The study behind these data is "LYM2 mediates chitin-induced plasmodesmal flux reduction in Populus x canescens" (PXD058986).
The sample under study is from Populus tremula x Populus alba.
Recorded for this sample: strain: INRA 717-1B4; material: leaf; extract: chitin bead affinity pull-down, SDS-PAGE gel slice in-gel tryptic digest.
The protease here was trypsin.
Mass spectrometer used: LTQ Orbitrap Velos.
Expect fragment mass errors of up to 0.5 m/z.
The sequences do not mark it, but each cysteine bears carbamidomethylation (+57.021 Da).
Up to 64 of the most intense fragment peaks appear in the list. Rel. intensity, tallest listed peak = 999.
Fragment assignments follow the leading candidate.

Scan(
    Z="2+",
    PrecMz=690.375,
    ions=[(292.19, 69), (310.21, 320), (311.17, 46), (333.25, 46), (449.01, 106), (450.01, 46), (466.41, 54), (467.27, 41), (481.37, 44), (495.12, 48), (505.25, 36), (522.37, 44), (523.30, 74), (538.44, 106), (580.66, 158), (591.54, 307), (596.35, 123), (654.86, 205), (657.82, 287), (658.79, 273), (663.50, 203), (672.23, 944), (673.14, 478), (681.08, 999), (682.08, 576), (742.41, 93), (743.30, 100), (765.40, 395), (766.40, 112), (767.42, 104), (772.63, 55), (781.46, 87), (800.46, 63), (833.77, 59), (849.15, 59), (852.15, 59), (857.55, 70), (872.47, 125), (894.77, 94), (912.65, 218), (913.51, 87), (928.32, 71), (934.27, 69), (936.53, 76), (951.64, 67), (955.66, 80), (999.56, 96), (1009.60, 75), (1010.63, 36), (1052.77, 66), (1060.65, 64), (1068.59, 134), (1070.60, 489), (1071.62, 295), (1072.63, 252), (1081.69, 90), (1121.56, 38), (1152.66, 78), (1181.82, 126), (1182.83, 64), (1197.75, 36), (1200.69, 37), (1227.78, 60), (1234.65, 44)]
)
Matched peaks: 681.08 (precursor-H2O(2+)), 1070.60 (b_10), 310.21 (y_2), 591.54 (y_10(2+)), 1071.62 (b_10+i), 1181.82 (y_10), 538.44 (y_4), 894.77 (y_7), 781.46 (y_6), 955.66 (b_9), 1009.60 (y_8), 292.19 (y_2-H2O), 1052.77 (b_10-H2O), 1182.83 (y_10+i), 1010.63 (y_8+i)
Candidate: VVTADLKDIDYK
Confidence: good
PTMs: none | Calculated monoisotopic mass: 1378.7344 Da | Matched intensity: 33% | Backbone bonds with an ion: 7 of 11 | Observed mass: 1378.735 Da | Stretches of unproven order: T3-A4, K7-D8, Y11-K12